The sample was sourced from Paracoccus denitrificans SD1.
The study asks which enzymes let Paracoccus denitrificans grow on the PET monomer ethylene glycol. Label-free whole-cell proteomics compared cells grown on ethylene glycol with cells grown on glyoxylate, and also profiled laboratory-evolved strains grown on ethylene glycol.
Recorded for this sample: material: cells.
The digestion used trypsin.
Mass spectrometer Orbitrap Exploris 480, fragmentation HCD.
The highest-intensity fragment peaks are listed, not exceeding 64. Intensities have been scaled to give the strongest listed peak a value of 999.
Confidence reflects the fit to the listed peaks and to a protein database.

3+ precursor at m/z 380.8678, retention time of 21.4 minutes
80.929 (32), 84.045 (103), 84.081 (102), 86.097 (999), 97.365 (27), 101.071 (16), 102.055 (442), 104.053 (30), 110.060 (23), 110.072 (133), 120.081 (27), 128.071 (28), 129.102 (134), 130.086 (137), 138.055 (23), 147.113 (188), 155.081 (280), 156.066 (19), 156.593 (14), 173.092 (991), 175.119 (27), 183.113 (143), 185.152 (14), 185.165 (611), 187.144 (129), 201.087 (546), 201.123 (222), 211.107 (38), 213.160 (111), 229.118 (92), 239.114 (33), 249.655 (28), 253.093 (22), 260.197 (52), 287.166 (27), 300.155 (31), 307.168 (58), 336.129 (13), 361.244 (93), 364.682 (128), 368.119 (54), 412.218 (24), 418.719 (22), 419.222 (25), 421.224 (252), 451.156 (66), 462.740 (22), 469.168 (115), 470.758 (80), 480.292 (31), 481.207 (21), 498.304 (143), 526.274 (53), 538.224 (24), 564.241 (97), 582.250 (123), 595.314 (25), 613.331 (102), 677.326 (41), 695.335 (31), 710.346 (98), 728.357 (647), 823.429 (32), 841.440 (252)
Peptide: AEVIDDHTIK
Chance of being right: 99%
Molecular formula: C49H81N13O18
Calculated mass: 1139.5823 Da
Error: -0.6 ppm
Intensity explained: 85%
Protein match: Extracellular solute-binding protein, family 5 (Pden_1807, A1B310)
What each peak is: 84.045 is E-H2O immonium, 84.081 is K-NH3 immonium, 86.097 is L/I immonium, 102.055 is E immonium, 110.072 is H immonium, 129.102 is y1-H2O, 130.086 is y1-NH3, 147.113 is y1, 173.092 is a2, 185.165 is int(VI-CO), 201.087 is b2, 201.123 is int(EV-CO), 211.107 is int(EV-H2O), 213.160 is int(VI), 229.118 is int(EV), 239.114 is int(HT), 249.655 is y4++, 253.093 is int(DH), 260.197 is y2, 300.155 is b3, 307.168 is y5++, 361.244 is y3, 364.682 is y6++, 368.119 is int(DDH), 412.218 is y7-H2O++, 421.224 is y7++, 469.168 is int(DDHT), 470.758 is y8++, 480.292 is y4-H2O, 481.207 is int(IDDH), 498.304 is y4, 526.274 is y9-H2O++, 595.314 is y5-H2O, 613.331 is y5, 710.346 is y6-H2O, 728.357 is y6, 823.429 is y7-H2O, 841.440 is y7